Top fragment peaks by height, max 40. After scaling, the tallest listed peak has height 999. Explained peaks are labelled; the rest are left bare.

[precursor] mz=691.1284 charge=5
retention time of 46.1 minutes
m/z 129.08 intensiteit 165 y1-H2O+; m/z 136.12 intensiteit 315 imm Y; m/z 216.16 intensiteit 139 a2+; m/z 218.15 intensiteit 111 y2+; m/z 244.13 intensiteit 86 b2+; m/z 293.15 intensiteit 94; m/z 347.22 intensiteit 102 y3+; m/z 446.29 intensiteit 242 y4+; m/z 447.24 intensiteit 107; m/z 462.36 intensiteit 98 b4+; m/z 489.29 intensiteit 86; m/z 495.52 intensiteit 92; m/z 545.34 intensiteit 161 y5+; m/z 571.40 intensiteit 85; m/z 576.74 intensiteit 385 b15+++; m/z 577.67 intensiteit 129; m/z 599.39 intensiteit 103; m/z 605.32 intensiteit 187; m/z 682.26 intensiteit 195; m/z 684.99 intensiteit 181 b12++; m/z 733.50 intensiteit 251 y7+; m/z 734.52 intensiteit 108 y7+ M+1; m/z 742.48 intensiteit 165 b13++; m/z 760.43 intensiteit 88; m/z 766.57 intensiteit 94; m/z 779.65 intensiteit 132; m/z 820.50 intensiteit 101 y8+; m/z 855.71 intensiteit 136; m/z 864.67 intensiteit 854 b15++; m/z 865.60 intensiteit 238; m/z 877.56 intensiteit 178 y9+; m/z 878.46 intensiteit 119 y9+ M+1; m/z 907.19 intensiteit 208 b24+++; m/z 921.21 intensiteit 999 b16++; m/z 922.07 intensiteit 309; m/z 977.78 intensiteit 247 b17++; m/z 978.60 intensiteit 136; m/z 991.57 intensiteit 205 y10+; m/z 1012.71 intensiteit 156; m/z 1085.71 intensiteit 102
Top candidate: KDFAPSEKHEQADEDLLSQYENGSSTVVEAK
Est. probability: 99%
Next best: none
Modifications: none; Chemical formula: C147H227N39O57; Theoretical neutral mass: 3450.6063 Da; Precursor error: -0.2 ppm; Backbone bonds with an ion: 15 of 30

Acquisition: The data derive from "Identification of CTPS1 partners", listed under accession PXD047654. The sample analysed here came from Homo sapiens. Recorded for this sample: strain: HEK293T; material: cells; extract: GFP-Trap immunoprecipitate, on-bead tryptic digest. Digest: trypsin. Fragment spectra were generated by HCD and measured on Orbitrap Fusion. Expect fragment mass errors of up to 0.5 m/z.